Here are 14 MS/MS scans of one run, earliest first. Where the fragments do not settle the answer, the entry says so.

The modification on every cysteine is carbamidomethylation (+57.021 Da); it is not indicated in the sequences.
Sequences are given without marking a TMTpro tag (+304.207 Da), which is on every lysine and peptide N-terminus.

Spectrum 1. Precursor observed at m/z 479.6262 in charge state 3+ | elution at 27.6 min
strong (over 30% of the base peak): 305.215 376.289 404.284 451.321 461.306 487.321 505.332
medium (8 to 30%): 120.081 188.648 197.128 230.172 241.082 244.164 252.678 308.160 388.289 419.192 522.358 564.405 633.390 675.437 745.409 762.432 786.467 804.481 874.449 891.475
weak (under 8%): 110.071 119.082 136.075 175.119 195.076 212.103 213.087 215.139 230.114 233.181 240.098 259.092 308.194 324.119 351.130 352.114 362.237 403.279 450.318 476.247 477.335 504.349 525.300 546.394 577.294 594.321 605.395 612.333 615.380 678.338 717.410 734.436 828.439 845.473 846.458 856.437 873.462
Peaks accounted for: no assignments
Suggested sequence: unidentified

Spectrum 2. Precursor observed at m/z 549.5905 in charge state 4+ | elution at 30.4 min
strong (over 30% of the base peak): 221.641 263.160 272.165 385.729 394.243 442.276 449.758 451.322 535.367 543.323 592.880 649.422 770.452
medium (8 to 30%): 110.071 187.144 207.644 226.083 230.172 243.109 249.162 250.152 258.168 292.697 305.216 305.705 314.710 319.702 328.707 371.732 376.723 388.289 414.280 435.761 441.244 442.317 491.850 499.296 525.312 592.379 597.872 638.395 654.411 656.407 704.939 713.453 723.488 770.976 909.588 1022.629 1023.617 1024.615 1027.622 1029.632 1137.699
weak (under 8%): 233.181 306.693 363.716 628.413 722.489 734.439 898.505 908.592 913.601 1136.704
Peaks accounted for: y(1) +K 451.322, y(5)++ 592.880, y(7)++ +LQ 713.453, b(1) +H 442.276, b(1)++ 221.641, b(4) +QSL 770.452, b(4)++ 385.729, y(4)-H2O 734.439, y(7)-NH3++ 704.939, a(1) 414.280, Imm-H 110.071, cleaved tag 305.216
Suggested sequence: HQSLLQKN(deam)VSK
Estimated confidence: weak
Lower-ranked matches: HQSLLQ(deam)KNVSK [very weak]; HQSLQLKN(deam)VSK [very weak]

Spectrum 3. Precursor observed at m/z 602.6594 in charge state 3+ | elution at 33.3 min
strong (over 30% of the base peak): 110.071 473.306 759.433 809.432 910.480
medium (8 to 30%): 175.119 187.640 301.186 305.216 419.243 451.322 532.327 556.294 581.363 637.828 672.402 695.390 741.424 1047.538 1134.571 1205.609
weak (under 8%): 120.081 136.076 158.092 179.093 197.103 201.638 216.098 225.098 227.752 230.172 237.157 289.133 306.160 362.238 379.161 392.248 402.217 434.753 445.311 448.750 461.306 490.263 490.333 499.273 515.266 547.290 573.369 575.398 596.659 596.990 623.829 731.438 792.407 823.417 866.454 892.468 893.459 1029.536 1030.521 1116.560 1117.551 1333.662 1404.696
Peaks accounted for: y(1) +R 175.119, y(2) +M 306.160, y(3) +L 419.243, y(4) +L 532.327, y(5) +Y 695.390, y(6) +N 809.432, y(7) +T 910.480, y(8) +H 1047.538, y(9) +S 1134.571, y(10) +A 1205.609, y(11) +Q 1333.662, y(12) +A 1404.696, b(2) +PA 473.306, b(4) +QA 672.402, b(5) +S 759.433, b(6)++ +H 448.750, b(7)++ +T 499.273, b(8)++ +N 556.294, b(9)++ +Y 637.828, y(1)-NH3 158.092, y(2)-NH3 289.133, y(3)-NH3 402.217, y(6)-NH3 792.407, y(7)-H2O 892.468, y(7)-NH3 893.459, y(8)-H2O 1029.536, y(8)-NH3 1030.521, y(8)-H2O++ 515.266, y(9)-H2O 1116.560, y(9)-NH3 1117.551, b(5)-H2O 741.424, b(7)-H2O++ 490.263, b(8)-H2O++ 547.290, a(2) 445.311, a(3) 573.369, a(5) 731.438, precursor-H2O+++ 596.659, precursor-NH3+++ 596.990, internal SH-CO 197.103, internal TN 216.098, internal SH 225.098, internal TNY 379.161, Imm-H 110.071, Imm-Y 136.076, cleaved tag 305.216
Suggested sequence: PAQASHTNYLLMR
Estimated confidence: very strong
Error: -0.8 ppm | Explained intensity: 83% | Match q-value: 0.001 | Species: Homo sapiens

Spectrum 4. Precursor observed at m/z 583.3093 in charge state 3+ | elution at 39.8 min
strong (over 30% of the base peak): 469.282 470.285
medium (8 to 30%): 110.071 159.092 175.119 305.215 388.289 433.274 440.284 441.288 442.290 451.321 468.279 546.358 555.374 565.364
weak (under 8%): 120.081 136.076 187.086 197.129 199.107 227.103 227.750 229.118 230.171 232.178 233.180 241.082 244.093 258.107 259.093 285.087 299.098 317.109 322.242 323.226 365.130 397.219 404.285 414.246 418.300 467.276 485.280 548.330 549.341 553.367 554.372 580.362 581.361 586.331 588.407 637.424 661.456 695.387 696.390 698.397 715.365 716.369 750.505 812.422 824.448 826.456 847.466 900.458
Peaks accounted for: y(1) +R 175.119, y(4) +PAA 414.246, y(5) +A 485.280, y(6) +T 586.331, y(7) +E 715.365, y(8) +P 812.422, b(1) +Q 433.274, b(2) +L 546.358, b(4) +WD 847.466, y(4)-NH3 397.219, Imm-W 159.092, cleaved tag 305.215, y(7) iso1 716.369
Suggested sequence: QLWDSPETAPAAR selected as M+2
Estimated confidence: strong
Explained intensity: 20% | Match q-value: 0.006 | Species: Homo sapiens

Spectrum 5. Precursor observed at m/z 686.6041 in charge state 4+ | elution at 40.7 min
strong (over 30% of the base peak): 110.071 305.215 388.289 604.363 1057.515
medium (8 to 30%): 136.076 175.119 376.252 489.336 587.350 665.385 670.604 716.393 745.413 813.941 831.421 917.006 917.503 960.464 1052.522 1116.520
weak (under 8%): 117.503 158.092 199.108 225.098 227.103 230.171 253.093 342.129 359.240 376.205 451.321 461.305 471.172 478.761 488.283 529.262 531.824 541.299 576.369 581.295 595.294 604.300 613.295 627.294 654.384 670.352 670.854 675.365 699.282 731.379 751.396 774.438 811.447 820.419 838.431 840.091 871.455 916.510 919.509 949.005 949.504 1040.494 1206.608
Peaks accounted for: y(1) +R 175.119, y(3) +LA 359.240, y(4) +E 488.283, y(5) +V 587.350, y(6) +E 716.393, y(7) +D 831.421, y(8) +E 960.464, y(9) +P 1057.515, y(9)++ 529.262, y(10)++ +K 745.413, y(11)++ +H 813.941, y(12)++ +D 871.455, b(1) +A 376.252, b(2) +L 489.336, b(3) +D 604.363, b(4) +M(ox) 751.396, b(5) +S 838.431, b(7) +YD 1116.520, b(8)++ +H 627.294, y(1)-NH3 158.092, y(9)-NH3 1040.494, b(5)-H2O 820.419, b(7)-CH4SO 1052.522, a(3) 576.369, precursor-CH4SO++++ 670.352, internal PE-CO 199.108, internal DH-CO 225.098, internal PE 227.103, internal DH 253.093, internal PED 342.129, internal PEDE 471.172, internal PEDEVE 699.282, Imm-H 110.071, Imm-Y 136.076, cleaved tag 305.215, precursor-CH4SO++++ iso1 670.604, precursor-CH4SO++++ iso2 670.854
Suggested sequence: ALDM(ox)SYDHKPEDEVELAR selected as M+1
Estimated confidence: very strong
Explained intensity: 73% | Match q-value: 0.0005 | Species: Homo sapiens

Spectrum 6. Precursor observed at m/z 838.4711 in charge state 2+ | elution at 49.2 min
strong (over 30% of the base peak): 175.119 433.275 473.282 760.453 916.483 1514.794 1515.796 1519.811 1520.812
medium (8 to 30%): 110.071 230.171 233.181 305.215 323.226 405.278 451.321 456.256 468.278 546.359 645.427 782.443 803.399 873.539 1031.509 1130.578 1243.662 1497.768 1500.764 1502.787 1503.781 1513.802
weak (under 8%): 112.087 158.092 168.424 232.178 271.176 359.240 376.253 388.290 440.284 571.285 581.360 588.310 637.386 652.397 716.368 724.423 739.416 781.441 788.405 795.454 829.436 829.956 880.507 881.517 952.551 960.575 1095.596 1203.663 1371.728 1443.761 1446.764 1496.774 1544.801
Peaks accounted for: y(1) +R 175.119, y(3) +AL 359.240, y(4) +N 473.282, y(5) +D 588.310, y(6) +Q 716.368, y(7) +S 803.399, y(8) +I 916.483, y(9) +D 1031.509, y(10) +V 1130.578, y(11) +L 1243.662, b(1) +Q 433.275, b(2) +L 546.359, b(3) +V 645.427, b(4) +D 760.453, b(5) +I 873.539, b(6) +S 960.575, b(8) +QD 1203.663, y(1)-NH3 158.092, y(2)-NH3 271.176, y(4)-NH3 456.256, y(5)-NH3 571.285, a(1) 405.278, precursor-NH3++ 829.956, Imm-R-NH3 112.087, cleaved tag 305.215
Suggested sequence: QLVDISQDNALR
Estimated confidence: very strong
Error: +3.0 ppm | Explained intensity: 48% | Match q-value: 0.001 | Species: Homo sapiens

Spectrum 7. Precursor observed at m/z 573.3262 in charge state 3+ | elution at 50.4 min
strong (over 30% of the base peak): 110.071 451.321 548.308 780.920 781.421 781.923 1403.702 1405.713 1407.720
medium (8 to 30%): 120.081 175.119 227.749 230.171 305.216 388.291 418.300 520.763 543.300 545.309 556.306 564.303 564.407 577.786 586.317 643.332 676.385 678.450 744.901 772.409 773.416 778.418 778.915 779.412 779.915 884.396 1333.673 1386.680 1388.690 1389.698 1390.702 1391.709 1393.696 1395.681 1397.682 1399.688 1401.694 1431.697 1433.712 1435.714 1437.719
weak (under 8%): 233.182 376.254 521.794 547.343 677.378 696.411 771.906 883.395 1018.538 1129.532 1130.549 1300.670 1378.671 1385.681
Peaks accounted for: y(1) +K 451.321, y(2) +I 564.407, y(3) +N 678.450, y(6)++ +NID(na) 521.794, y(7)++ +E 586.317, y(8) +E 1300.670, b(1) +L 418.300, b(2) +E 547.343, b(3) +E 676.385, cleaved tag 305.216
Suggested sequence: LEENIDNIK + a sodium ion in place of a proton (+21.982 Da) (site open)
Estimated confidence: weak

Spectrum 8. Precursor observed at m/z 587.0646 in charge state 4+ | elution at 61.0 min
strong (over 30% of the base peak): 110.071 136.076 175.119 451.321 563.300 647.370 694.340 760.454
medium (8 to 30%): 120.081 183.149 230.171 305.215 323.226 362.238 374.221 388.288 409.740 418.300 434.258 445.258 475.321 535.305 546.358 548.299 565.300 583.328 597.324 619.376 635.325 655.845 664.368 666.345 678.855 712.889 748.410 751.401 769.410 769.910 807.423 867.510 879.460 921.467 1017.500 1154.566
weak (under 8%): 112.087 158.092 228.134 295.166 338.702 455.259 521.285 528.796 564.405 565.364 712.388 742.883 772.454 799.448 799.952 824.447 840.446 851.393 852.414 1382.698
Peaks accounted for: y(1) +R 175.119, y(4) +QAF 521.285, y(5) +N 635.325, y(6) +L 748.410, b(1) +G 362.238, b(2) +L 475.321, b(3) +A 546.358, b(5) +PE 772.454, b(6)++ +H 455.259, b(7)++ +F 528.796, b(8)++ +H 597.324, b(9)++ +Y 678.855, b(10)++ +Q 742.883, y(1)-NH3 158.092, Imm-H 110.071, Imm-R-NH3 112.087, Imm-F 120.081, Imm-Y 136.076, cleaved tag 305.215
Suggested sequence: GLAPEHFHYQILNQAFR
Estimated confidence: strong
Error: -4.6 ppm | Explained intensity: 34% | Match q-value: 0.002 | Species: Homo sapiens

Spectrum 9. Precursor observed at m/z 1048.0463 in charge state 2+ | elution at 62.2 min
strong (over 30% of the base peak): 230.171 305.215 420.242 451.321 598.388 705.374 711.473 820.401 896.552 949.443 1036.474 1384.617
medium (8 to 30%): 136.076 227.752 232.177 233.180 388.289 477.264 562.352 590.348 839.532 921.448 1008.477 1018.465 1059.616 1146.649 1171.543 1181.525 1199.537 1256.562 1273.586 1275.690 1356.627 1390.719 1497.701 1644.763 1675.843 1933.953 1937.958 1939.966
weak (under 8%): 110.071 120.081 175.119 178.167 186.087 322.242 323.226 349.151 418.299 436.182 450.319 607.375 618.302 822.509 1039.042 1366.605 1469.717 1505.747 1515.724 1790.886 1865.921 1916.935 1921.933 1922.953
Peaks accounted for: y(1) +K 451.321, y(2) +F 598.388, y(3) +I 711.473, y(4) +Q 839.532, y(5) +G 896.552, y(6) +Y 1059.616, y(7) +S 1146.649, y(8) +E 1275.690, y(9) +D 1390.719, y(10) +D 1505.747, y(12) +GI 1675.843, b(1) +D 420.242, b(2) +G 477.264, b(3) +I 590.348, b(4) +D 705.374, b(5) +D 820.401, b(6) +E 949.443, b(7) +S 1036.474, b(8) +Y 1199.537, b(9) +G 1256.562, b(10) +Q 1384.617, b(11) +I 1497.701, b(12) +F 1644.763, y(4)-NH3 822.509, b(7)-H2O 1018.465, b(8)-H2O 1181.525, b(10)-H2O 1366.605, a(3) 562.352, a(6) 921.448, a(7) 1008.477, a(8) 1171.543, a(10) 1356.627, a(11) 1469.717, precursor-H2O++ 1039.042, internal GQ 186.087, internal YGQ 349.151, internal SYGQ 436.182, Imm-F 120.081, Imm-Y 136.076, cleaved tag 305.215
Suggested sequence: DGIDDESYGQIFK
Estimated confidence: very strong
Error: +0.7 ppm | Explained intensity: 82% | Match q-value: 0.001 | Species: Homo sapiens

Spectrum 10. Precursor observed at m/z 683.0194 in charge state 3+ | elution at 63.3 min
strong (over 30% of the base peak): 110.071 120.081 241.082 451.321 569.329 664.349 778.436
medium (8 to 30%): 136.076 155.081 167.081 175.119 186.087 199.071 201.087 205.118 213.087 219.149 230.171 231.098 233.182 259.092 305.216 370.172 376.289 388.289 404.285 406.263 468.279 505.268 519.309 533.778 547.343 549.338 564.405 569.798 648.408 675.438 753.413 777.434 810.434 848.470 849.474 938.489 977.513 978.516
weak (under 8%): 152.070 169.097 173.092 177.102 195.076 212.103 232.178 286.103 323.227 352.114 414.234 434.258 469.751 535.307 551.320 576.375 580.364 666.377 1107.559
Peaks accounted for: y(2) +VS 205.118, b(1) +Y 468.279, b(2) +T 569.329, b(3) +P 666.377, b(4) +S 753.413, b(5) +G 810.434, b(6) +Q 938.489, b(2)-H2O 551.320, internal PSGQ 370.172, Imm-F 120.081, Imm-Y 136.076, cleaved tag 305.216
Suggested sequence: YTPSGQAGAAASESLFVS
Estimated confidence: strong
Error: +6.5 ppm | Explained intensity: 28% | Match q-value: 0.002 | Species: Homo sapiens

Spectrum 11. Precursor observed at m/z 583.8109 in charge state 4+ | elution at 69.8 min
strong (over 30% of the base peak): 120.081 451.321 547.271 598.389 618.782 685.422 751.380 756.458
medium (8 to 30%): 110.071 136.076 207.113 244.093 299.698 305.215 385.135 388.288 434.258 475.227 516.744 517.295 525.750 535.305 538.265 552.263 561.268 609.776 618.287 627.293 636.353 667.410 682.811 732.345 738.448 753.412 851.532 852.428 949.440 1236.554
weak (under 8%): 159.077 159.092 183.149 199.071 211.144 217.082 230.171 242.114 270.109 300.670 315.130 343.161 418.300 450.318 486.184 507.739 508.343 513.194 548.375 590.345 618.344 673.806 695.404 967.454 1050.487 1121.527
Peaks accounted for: no assignments
Suggested sequence: no reliable match

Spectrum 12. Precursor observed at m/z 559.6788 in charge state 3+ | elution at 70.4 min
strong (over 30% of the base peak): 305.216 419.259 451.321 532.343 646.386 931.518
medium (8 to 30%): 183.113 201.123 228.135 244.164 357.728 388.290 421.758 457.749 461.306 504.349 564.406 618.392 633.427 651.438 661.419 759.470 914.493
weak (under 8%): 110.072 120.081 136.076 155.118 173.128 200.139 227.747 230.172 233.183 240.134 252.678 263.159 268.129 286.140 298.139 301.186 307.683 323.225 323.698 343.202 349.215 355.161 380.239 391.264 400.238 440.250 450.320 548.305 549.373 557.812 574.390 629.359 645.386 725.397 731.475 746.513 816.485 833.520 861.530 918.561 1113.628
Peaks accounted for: y(1) +K 451.321, y(2) +I 564.406, y(3) +S(-h2o) 633.427, y(4) +I 746.513, y(6) +GD 918.561, b(1) +N 419.259, b(2) +I 532.343, b(3) +N 646.386, b(4) +I 759.470, b(5) +G 816.485, b(6) +D 931.518, b(8) +IS(-h2o) 1113.628, b(3)-NH3 629.359, b(6)-NH3 914.493, a(1) 391.264, a(2) 504.349, a(3) 618.392, a(4) 731.475, internal IS(-h2o)-CO 155.118, internal IS(-h2o) 183.113, internal IN-CO 200.139, internal IN 228.135, internal IGD 286.140, internal DIS(-h2o) 298.139, internal GDIS(-h2o) 355.161, cleaved tag 305.216
Suggested sequence: NINIGDIS(-h2o)IK
Estimated confidence: strong
Error: +1.6 ppm | Explained intensity: 69% | Species: Homo sapiens

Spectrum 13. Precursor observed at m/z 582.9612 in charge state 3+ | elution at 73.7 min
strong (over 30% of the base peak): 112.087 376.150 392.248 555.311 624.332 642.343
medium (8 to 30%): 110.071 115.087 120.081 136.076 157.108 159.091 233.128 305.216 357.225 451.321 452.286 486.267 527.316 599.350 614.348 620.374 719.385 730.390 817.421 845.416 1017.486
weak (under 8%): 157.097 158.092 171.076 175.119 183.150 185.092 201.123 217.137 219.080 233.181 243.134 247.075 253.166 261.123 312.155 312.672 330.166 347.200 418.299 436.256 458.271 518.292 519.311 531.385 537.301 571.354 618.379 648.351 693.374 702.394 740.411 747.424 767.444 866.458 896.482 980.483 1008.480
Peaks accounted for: y(1) +R 175.119, y(3) +S(-h2o)I 357.225, y(4) +E 486.267, y(5) +L 599.350, y(6) +M 730.390, y(7) +D 845.416, y(8) +Y 1008.480, b(1) +S 392.248, b(2) +Y 555.311, b(3) +S 642.343, b(6) +PYD 1017.486, y(1)-H2O 157.108, y(1)-NH3 158.092, b(2)-H2O 537.301, b(3)-H2O 624.332, a(2) 527.316, a(3) 614.348, internal SP-CO 157.097, internal SP 185.092, internal DM-CO 219.080, internal PY-CO 233.128, internal LE 243.134, internal DM 247.075, internal PY 261.123, internal LES(-h2o) 312.155, internal PYD 376.150, Imm-R-NH3 112.087, Imm-Y 136.076, cleaved tag 305.216
Suggested sequence: SYSPYDMLES(-h2o)IR
Estimated confidence: moderate

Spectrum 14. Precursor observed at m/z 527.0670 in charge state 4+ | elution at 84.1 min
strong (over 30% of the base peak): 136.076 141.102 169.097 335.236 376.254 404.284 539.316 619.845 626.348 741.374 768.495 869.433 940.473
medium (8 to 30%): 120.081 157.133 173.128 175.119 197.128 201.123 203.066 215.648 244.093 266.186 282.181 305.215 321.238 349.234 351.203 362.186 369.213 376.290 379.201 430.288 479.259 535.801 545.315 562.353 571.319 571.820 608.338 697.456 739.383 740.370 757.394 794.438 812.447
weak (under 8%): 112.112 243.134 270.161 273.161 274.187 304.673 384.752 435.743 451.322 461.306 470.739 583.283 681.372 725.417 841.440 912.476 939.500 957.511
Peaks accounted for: y(1) +R 175.119, y(3) +VR 430.288, y(3)++ 215.648, y(4) +D 545.315, y(4)++ 273.161, y(6) +PD 757.394, y(6)++ 379.201, y(7)++ +L 435.743, y(8) +S 957.511, y(8)++ 479.259, y(9)++ +I 535.801, y(10)++ +A 571.319, y(11)++ +P 619.845, b(1) +V 404.284, b(4) +PT(-h2o)L 697.456, b(5) +A 768.495, y(6)-H2O 739.383, y(6)-NH3 740.370, y(8)-H2O 939.500, y(15)-NH3++ 794.438, a(1) 376.290, internal PAI 282.181, internal PAIS 369.213, internal PDDVR 583.283, cleaved tag 305.215, y(10)++ iso1 571.820
Suggested sequence: VPT(-h2o)LAVPAISLPDDVRR
Estimated confidence: strong
Error: +2.8 ppm | Explained intensity: 39% | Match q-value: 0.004 | Species: Homo sapiens

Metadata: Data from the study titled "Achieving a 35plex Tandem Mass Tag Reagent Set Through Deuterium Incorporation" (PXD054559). Sampled organism(s): Homo sapiens. Conditions of this sample: material: cells. Proteins were cut into peptides with trypsin. Fragmentation = HCD.